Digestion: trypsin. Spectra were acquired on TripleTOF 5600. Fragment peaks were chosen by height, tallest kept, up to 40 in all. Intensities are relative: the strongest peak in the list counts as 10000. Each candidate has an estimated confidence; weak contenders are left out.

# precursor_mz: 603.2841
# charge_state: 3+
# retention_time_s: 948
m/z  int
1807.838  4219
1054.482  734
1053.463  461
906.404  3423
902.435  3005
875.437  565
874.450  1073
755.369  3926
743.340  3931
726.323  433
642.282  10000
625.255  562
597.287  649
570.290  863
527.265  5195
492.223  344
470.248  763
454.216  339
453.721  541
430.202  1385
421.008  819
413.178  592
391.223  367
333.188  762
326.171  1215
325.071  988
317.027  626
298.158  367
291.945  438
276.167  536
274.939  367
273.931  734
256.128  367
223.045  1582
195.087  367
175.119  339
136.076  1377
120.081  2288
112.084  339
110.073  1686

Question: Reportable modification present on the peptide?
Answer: None to report.

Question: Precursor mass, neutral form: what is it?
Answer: First m/z − 1.00728, then × 3: 1806.830 Da.

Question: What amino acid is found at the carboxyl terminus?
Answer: It is arginine (R).

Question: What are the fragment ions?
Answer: 110.073 imm. H, 120.081 imm. F, 136.076 imm. Y, 175.119 y1, 195.087 GH internal, 276.167 y2, 326.171 PDI internal, 333.188 y3, 413.178 b4-17, 430.202 b4, 470.248 y4, 527.265 b5, 597.287 precursor-18^3+, 625.255 b6-17, 642.282 b6, 726.323 y7-17, 743.340 y7, 755.369 b7, 902.435 b8, 906.404 y8, 1053.463 y9, 1807.838 precursor

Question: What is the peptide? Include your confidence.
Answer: GTRDPDIFYTDGHGTR
Confidence: 99%
Runners-up: none